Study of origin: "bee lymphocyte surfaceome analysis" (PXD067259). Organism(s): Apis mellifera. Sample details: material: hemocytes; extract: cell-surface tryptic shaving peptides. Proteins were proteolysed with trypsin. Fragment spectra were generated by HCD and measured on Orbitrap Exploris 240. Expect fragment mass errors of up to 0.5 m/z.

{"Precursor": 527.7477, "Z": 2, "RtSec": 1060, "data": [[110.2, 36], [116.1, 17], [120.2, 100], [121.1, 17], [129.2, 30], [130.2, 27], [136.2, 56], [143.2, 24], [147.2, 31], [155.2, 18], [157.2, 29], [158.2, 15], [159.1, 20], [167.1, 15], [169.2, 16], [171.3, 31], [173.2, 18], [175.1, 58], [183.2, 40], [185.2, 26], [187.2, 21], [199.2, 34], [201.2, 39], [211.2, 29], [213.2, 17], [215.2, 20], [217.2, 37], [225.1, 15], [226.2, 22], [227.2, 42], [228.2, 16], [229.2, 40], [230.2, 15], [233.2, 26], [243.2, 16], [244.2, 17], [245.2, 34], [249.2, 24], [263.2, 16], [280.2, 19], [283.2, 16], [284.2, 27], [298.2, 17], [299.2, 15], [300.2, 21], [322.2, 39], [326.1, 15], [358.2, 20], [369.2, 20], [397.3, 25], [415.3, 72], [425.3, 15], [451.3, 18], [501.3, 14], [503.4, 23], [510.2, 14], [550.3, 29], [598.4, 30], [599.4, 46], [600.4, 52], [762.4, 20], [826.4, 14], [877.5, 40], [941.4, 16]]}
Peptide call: LDEM(+15.99)VEFR
Match confidence: secure
Other contenders: none
Formula: C45H71N11O16S
Mass error: +0.7 ppm
Backbone bonds with an ion: 7 of 7
Protein's organism: Apis mellifera
Observed mass: 1053.481 Da
Fragment assignments: 175.1 [y1] | 322.2 [y2] | 451.3 [y3] | 550.3 [y4] | 826.4 [y6] | 941.4 [y7] | 229.2 [b2] | 358.2 [b3] | 157.2 [y1-H2O] | 211.2 [b2-H2O] | 201.2 [a2] | 120.2 [imm(F)]